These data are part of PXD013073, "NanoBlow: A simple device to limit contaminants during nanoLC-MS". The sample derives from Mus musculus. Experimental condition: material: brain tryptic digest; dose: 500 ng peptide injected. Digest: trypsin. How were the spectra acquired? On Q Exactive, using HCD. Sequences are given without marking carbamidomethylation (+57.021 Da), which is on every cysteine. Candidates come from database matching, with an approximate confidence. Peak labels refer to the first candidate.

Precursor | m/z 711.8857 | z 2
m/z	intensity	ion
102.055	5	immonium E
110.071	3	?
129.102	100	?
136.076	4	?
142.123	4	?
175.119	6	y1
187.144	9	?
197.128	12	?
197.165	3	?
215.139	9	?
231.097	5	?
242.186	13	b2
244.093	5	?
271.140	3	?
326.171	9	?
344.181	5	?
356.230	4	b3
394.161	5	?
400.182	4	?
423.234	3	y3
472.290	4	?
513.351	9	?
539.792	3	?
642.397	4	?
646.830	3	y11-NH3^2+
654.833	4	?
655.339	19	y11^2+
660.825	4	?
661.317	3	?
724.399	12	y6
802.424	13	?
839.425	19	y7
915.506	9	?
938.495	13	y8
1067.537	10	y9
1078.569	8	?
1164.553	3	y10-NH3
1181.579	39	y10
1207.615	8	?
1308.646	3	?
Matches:
  IKNEVDSTLTFR (confidence 0.99)
Modifications: none
Monoisotopic mass: 1421.7514 Da
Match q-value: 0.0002
Protein match: Succinate dehydrogenase [ubiquinone] iron-sulfur subunit, mitochondrial (Sdhb, Q9CQA3)
Residues: 81-92
Organism: Mus musculus
Observed mass: 1421.757 Da
Order taken from the database: S7-L9, T10-F11